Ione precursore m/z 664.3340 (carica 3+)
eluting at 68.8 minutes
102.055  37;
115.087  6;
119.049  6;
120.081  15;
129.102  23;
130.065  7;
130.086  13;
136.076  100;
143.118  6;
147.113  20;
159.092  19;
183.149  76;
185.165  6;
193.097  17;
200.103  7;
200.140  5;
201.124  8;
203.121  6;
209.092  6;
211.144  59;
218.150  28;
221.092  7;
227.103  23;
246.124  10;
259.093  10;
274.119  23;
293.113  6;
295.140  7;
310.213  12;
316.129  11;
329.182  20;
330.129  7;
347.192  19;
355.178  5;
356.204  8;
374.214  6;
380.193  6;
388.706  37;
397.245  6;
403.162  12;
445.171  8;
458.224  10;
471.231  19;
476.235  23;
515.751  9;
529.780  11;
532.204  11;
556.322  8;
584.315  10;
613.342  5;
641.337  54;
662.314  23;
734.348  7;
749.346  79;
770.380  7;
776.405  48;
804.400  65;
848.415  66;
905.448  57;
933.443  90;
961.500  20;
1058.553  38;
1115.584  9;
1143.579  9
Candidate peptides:
- AQRDLGYEPLVSWEEAK (confidence 0.99)
Mods: none
Calculated monoisotopic mass: 1989.9796 Da
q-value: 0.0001
Order not fixed by the main ion series: A1-Q2
Fragment ions: 102.055 E immonium, 129.102 y1-H2O, 130.086 y1-NH3, 136.076 Y immonium, 147.113 y1, 159.092 W immonium, 183.149 internal PL-CO, 193.097 internal GY-CO, 200.103 b2, 200.140 y2-H2O, 201.124 y2-NH3, 209.092 internal EP-H2O, 211.144 internal PL, 218.150 y2, 221.092 internal GY, 227.103 internal EP, 246.124 internal SW-CO, 259.093 internal EE, 274.119 internal SW, 293.113 internal YE, 310.213 internal PLV, 316.129 internal WE, 329.182 y3-H2O, 330.129 internal EEA, 347.192 y3, 356.204 b3, 397.245 internal PLVS, 403.162 internal SWE, 445.171 internal WEE, 458.224 y4-H2O, 471.231 b4, 476.235 y4, 515.751 b9++, 529.780 y9++, 532.204 internal SWEE, 556.322 a5, 584.315 b5, 613.342 a6, 641.337 b6, 662.314 y5, 749.346 y6, 776.405 a7, 804.400 b7, 848.415 y7, 905.448 a8, 933.443 b8, 961.500 y8, 1058.553 y9, 1115.584 a10, 1143.579 b10

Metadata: Organism(s): Mus musculus. The study measures protein turnover and expression of intestinal epithelial cell proteins in mice by in vivo stable isotope labelling over time. Five intestinal segments are compared, and germ-free mice are compared with conventionally raised mice. The sample: fraction: SAX fraction pH 3. Proteins were cut into peptides with trypsin. Which fragmentation method? HCD.